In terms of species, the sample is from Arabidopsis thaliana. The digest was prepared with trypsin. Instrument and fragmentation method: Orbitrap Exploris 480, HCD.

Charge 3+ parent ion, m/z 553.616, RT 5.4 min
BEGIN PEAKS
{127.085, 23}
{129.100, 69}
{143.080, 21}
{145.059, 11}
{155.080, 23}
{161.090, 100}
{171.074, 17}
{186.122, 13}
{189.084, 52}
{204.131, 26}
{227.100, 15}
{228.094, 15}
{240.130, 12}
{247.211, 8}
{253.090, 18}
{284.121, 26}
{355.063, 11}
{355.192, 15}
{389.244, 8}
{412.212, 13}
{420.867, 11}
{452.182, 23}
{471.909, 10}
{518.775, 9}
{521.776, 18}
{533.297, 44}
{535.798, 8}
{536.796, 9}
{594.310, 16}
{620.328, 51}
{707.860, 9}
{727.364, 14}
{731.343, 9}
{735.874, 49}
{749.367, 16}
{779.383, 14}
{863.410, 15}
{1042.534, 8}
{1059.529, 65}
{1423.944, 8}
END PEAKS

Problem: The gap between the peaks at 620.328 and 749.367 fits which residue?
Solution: A residue mass of 129.043, that of glutamate (E), matches the observed gap of 129.039.

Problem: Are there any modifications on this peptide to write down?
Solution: The answer is no.

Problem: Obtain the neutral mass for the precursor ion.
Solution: Using (m/z − 1.00728) × 3, the mass is 1657.826 Da.

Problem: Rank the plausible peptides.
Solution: TSGPEKPVNESGSGKGK
Estimated confidence: high, 99%
Also possible: -

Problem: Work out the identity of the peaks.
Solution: 127.085: internal GP-CO | 129.100: y1-H2O | 145.059: internal SG | 155.080: internal GP | 161.090: a2 | 171.074: b2-H2O | 186.122: y2-H2O | 189.084: b2 | 204.131: y2 | 227.100: internal PE | 228.094: b3-H2O | 284.121: internal GPE | 355.192: internal PEK | 389.244: y4 | 412.212: internal GPEK | 471.909: y14+++ | 533.297: y6 | 594.310: y12++ | 620.328: y7 | 727.364: y15-NH3++ | 735.874: y15++ | 749.367: y8 | 779.383: y16++ | 863.410: y9 | 1059.529: y11